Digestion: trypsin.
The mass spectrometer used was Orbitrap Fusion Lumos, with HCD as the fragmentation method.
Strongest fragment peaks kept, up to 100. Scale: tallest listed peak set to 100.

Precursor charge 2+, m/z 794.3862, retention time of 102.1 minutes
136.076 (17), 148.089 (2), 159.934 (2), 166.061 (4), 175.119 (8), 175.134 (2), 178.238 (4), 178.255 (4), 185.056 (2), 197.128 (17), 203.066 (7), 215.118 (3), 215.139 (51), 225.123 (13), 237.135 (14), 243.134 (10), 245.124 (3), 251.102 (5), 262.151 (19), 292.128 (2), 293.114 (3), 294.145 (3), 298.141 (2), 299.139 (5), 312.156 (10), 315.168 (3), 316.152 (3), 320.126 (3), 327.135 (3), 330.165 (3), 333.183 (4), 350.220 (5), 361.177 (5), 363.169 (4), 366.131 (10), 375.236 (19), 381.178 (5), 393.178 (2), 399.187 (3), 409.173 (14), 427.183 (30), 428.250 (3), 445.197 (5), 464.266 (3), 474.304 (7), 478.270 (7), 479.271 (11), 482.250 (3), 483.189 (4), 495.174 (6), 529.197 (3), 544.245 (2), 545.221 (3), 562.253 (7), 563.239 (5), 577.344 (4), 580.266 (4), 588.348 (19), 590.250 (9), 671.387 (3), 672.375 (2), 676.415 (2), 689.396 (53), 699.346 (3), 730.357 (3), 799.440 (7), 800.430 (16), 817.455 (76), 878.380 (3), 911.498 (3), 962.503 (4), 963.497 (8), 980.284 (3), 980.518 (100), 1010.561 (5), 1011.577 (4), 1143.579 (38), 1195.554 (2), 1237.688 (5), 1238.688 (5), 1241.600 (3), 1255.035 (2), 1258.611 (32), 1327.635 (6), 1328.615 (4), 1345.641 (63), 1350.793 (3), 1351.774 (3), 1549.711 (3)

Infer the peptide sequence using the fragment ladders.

From precursor m/z 794.3862 and charge 2+, the neutral mass comes to 1586.758 Da.

y ions in order from the C-terminus, measured from water plus a proton (19.018):
y1 175.119: +156.101 = R
y2 262.151: +87.032 = S
y3 375.236: +113.085 = L/I
y4 474.304: +99.068 = V
y5 588.348: +114.044 = N
y6 689.396: +101.048 = T
y7 817.455: +128.059 = Q
y8 980.518: +163.063 = Y
y9 1143.579: +163.061 = Y
y10 1258.611: +115.032 = D
y11 1345.641: +87.030 = S
Last y -> MH+ (whole peptide): 242.12 = a gap (could be E + L/I, or K + N, in either order)

b series, reading in from the N-terminus, initial value a proton (1.007):
b2 243.134: +242.127 = a gap (could be E + L/I, or K + N, in either order)
b3 330.165: +87.031 = S
b4 445.197: +115.032 = D

These steps get as far as (242.127 Da)SDYYQTNVLSR, leaving the gaps open. Mass does not tell L from I, so L stands for either.

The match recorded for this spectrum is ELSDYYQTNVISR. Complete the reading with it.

EL weighs 242.127, for the gap of 242.127.
The peptide's calculated mass is 1586.758 Da.

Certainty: almost certain, 99%
Ion assignments:
immonium Y	136.076
y1	175.119
SD-H2O internal	185.056
SD internal	203.066
a2	215.139
b2-H2O	225.123
b2	243.134
y2-NH3	245.124
y2	262.151
YQ internal	292.128
LSD-H2O internal	298.141
YY-CO internal	299.139
b3-H2O	312.156
TNV internal	315.168
LSD internal	316.152
YY internal	327.135
b3	330.165
SDY internal	366.131
y3	375.236
YQT internal	393.178
b4-H2O	427.183
TNVI internal	428.250
b4	445.197
y4	474.304
y8-NH3²⁺	482.250
SDYY internal	529.197
y5	588.348
b5-H2O	590.250
y6-H2O	671.387
y6-NH3	672.375
y6	689.396
y7-H2O	799.440
y7-NH3	800.430
y7	817.455
y8-H2O	962.503
y8-NH3	963.497
y8	980.518
y9	1143.579
y10	1258.611
y11-H2O	1327.635
y11-NH3	1328.615
y11	1345.641